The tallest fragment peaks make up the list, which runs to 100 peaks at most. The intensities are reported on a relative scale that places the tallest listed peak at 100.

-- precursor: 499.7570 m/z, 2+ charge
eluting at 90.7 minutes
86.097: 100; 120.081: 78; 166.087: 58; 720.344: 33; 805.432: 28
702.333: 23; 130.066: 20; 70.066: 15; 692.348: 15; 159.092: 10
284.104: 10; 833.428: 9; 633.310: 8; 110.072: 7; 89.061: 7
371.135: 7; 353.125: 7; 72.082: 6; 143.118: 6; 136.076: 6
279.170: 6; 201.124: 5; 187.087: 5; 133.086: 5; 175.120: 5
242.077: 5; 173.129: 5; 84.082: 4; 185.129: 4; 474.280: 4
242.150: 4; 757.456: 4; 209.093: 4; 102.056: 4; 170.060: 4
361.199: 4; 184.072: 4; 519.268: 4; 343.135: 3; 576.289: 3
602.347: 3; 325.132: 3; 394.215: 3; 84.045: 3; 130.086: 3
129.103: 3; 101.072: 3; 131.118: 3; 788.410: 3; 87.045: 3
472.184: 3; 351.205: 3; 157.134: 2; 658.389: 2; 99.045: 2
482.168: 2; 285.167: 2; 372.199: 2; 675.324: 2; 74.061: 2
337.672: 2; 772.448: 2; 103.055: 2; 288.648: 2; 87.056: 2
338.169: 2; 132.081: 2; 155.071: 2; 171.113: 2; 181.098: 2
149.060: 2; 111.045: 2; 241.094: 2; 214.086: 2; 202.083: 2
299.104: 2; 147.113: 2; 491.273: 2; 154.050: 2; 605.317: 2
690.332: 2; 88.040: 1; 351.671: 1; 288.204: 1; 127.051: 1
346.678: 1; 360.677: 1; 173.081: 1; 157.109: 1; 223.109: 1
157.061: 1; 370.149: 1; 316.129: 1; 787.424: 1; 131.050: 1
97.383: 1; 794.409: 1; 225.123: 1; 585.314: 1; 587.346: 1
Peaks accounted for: 166.087 is y1; 279.170 is y2; 285.167 is b2; 372.199 is b3; 519.268 is b4; 576.289 is b5; 288.648 is b5(2+); 633.310 is b6; 720.344 is b7; 360.677 is b7(2+); 833.428 is b8; 702.333 is b7-H2O; 351.671 is b7-H2O(2+); 491.273 is a4; 605.317 is a6; 692.348 is a7; 805.432 is a8; 173.129 is int. SL-CO; 184.072 is int. GGS-H2O; 201.124 is int. SL; 202.083 is int. GGS; 84.045 is immonium Q-NH3; 86.097 is immonium L/I; 101.072 is immonium Q; 120.081 is immonium F
Call: RQSFGGSLF, secure, 99%
PTMs: none; Formula: C45H67N13O13; Theoretical neutral mass: 997.4981 Da; Precursor mass error: +1.3 ppm; Share of listed intensity explained: 61%; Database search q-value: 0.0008; Source protein: AT-rich interactive domain-containing protein 3A (ARID3A, Q99856); Taxon: Homo sapiens; Specificity: one end was not made by the enzyme; Order taken from the database: R1-Q2

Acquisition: For digestion, trypsin was used. Data were collected with HCD fragmentation on Q Exactive HF.